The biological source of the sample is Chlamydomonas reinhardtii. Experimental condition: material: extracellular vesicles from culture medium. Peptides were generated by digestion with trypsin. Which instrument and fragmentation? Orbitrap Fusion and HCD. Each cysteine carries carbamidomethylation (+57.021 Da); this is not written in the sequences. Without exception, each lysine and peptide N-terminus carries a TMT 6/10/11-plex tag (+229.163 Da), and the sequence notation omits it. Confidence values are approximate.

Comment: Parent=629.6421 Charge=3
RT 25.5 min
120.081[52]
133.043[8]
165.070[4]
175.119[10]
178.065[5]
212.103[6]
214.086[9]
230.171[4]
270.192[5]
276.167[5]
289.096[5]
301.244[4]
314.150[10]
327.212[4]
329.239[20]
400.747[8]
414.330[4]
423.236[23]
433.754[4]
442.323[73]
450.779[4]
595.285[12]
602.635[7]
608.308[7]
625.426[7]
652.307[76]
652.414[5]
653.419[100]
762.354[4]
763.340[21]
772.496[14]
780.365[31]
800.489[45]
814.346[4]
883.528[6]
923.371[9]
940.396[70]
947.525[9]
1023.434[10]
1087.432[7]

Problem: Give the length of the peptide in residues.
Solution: A total of 14 residues.

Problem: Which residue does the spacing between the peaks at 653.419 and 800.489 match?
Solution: The gap is 147.070, which matches phenylalanine (F), residue mass 147.068.

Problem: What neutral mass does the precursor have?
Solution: Neutral mass = 3 × (m/z − 1.00728) = 1885.904 Da.

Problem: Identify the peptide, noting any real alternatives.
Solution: VIPNFM(ox)CQGGDFTR
Conf.: 0.99

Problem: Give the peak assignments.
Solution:
653.42  b4
652.31  y6
442.32  b2
940.40  y8
120.08  imm. F
800.49  b5
780.37  y7
423.24  y3
763.34  y7-NH3
329.24  b1
772.50  a5
595.29  y5
1023.43  y9-CH4SO
175.12  y1
923.37  y8-NH3
947.53  b6
133.04  imm. C(cam)
608.31  precursor-CH4SO+++
1087.43  y9
625.43  a4
212.10  int PN
883.53  b6-CH4SO
289.10  int CQ
276.17  y2
762.35  y7-H2O
414.33  a2
230.17  tag ion
301.24  a1